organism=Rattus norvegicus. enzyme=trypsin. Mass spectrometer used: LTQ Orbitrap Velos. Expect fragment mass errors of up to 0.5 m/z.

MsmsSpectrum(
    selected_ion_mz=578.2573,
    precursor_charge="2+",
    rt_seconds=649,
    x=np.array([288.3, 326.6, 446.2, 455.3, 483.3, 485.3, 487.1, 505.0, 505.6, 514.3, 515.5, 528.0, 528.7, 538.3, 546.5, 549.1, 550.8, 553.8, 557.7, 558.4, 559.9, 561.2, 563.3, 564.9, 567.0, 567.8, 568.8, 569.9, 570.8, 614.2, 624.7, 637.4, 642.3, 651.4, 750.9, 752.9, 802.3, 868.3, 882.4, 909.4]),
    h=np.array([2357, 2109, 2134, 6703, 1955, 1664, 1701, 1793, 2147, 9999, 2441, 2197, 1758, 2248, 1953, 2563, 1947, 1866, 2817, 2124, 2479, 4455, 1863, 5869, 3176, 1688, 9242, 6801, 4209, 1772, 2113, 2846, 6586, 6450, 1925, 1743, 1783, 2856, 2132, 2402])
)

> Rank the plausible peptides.
#1 MDEEHPELR, 0.98

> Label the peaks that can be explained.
{"y2": 288.3, "y7(2+)": 455.3, "b4-18": 487.1, "y4": 514.3, "prec-18(2+)": 568.8, "b5": 642.3, "y5": 651.4, "b7": 868.3, "y7": 909.4}

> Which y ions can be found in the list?
y2, y4, y5 and y7.

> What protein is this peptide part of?
Secernin-1 (Scrn1, Q6AY84), residues 197 to 205.

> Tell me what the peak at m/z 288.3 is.
The signal at m/z 288.3 corresponds to y2, namely the last 2 residues (LR), charge 1+.

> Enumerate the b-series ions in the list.
b5 and b7.